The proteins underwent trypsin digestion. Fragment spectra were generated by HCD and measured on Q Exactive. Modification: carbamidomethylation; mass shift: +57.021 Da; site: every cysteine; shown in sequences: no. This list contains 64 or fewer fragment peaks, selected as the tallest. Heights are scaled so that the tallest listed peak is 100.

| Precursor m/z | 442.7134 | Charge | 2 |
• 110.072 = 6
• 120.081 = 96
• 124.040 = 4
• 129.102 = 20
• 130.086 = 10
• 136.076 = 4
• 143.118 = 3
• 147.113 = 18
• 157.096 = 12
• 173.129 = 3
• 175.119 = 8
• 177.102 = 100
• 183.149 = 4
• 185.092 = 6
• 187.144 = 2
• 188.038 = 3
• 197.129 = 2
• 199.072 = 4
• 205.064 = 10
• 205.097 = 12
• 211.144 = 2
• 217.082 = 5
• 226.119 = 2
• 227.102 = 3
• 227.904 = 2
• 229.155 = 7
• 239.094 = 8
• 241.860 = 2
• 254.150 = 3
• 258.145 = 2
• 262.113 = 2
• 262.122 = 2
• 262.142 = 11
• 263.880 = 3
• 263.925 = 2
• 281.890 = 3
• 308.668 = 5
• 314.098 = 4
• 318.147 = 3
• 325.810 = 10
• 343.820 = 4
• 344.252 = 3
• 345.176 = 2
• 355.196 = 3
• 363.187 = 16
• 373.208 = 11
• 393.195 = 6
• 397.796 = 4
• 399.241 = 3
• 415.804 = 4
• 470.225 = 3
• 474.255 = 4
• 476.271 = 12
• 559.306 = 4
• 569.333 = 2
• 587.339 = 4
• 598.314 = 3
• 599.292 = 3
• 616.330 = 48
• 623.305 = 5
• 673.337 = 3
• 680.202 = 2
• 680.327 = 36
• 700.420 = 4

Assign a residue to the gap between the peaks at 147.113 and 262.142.
The peaks are 115.029 apart, matching aspartate (D) with residue mass 115.027.

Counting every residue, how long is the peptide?
It has 8 residues.

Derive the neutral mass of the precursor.
883.412 Da. Working: subtract the proton mass 1.00728 from the m/z, then multiply by 2.

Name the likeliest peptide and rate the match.
GFGM(+15.99)LTDK - 0.99

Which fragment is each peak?
177.102  a2
120.081  imm(F)
616.330  y6-CH4SO
680.327  y6
129.102  y1-H2O
147.113  y1
363.187  y3
476.271  y4
205.097  b2
262.142  y2
205.064  internal GM(+15.99)
130.086  y1-NH3
217.082  internal TD
623.305  y5
559.306  y5-CH4SO
199.072  internal TD-H2O
318.147  internal GM(+15.99)L
345.176  y3-H2O

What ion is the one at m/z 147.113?
That peak, m/z 147.113, is y1: the last residue (K), charge 1+.

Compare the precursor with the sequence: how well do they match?
The computed m/z is 442.7128; the error is therefore +1.5 ppm.

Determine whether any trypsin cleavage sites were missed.
There are none.

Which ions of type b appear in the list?
b2.